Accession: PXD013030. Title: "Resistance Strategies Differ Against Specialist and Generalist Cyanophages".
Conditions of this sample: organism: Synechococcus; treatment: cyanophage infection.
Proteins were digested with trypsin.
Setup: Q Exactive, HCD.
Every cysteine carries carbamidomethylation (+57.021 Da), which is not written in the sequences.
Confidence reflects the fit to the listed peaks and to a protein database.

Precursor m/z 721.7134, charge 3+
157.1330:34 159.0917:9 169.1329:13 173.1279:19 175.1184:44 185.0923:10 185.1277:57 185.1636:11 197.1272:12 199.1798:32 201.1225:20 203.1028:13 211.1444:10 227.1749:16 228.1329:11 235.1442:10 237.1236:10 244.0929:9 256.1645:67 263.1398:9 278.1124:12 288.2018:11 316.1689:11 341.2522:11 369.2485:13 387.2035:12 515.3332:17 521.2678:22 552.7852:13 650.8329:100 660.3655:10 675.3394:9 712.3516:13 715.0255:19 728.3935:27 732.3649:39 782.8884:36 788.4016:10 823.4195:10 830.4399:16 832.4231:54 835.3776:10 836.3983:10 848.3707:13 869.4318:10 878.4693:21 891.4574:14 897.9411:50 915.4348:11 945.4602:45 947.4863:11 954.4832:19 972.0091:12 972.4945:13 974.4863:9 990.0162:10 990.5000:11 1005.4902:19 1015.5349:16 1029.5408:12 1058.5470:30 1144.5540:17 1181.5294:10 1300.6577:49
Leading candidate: LAALMVTYPSTHGVFETGIR - 0.99
Formula: C98H155N25O28S
Calculated mass: 2162.1194 Da
Explained intensity: 55%
Cleavages seen: 11 of 19
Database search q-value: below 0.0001
Order not shown by the fragments: L1-A2, P9-T11, G13-G18
Peaks accounted for:
- y1, 175.12
- y2, 288.20
- y8, 878.47
- y9, 1015.53
- y12, 1300.66
- y12 2+, 650.83
- y13 2+, 732.36
- y14 2+, 782.89
- y15 2+, 832.42
- y16 2+, 897.94
- y17 2+, 954.48
- b2, 185.13
- b3, 256.16
- b4, 369.25
- y15-H2O 2+, 823.42
- b10-H2O, 1029.54
- a2, 157.13
- a4, 341.25
- int. VT-CO, 173.13
- int. PS, 185.09
- int. VT, 201.12
- int. ALM, 316.17
- int. AALM, 387.20